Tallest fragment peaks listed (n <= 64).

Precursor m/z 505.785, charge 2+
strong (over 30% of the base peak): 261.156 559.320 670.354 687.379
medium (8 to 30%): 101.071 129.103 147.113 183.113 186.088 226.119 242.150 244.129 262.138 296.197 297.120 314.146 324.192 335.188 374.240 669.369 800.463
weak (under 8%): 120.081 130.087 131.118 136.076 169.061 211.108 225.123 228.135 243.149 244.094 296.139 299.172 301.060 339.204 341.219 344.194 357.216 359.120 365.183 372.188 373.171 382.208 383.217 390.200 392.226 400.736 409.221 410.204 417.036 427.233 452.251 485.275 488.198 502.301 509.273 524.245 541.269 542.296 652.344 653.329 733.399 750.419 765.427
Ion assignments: 147.113 is y1 +K; 261.156 is y2 +N; 374.240 is y3 +L; 502.301 is y4 +Q; 559.320 is y5 +G; 687.379 is y6 +Q; 344.194 is y6²⁺; 800.463 is y7 +I; 400.736 is y7²⁺; 211.108 is b2 +(-17.03)-QV; 324.192 is b3 +I; 452.251 is b4 +Q; 509.273 is b5 +G; 750.419 is b7 +QL; 129.103 is y1-H2O; 130.087 is y1-NH3; 244.129 is y2-NH3; 357.216 is y3-NH3; 485.275 is y4-NH3; 542.296 is y5-NH3; 670.354 is y6-NH3; 392.226 is y7-NH3²⁺; 183.113 is a2; 296.197 is a3; 186.088 is internal QG; 228.135 is internal LN; 242.150 is internal IQ; 299.172 is internal IQG; 314.146 is internal QGQ; 341.219 is internal VIQ; 427.233 is internal IQGQ; 101.071 is imm Q
Candidate peptides:
1. (-17.03)-QVIQGQLNK (99%)
Chemical formula: C44H75N13O14
Calculated mass: 1009.5556 Da
Bonds covered: 7 of 8
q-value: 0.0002
Protein: Ubiquinone biosynthesis accessory factor UbiK (ubiK, Q9KVI3)
Measured neutral mass: 1009.555 Da
Residues whose order the peaks leave open: Q1-V2

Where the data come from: This sample is of Vibrio cholerae O1 biovar El Tor str. N16961 origin. Sample conditions: strain: N16961; material: membrane fraction; fraction: gel band 10. The digest was prepared with trypsin. For these measurements the instrument was Orbitrap Fusion Lumos.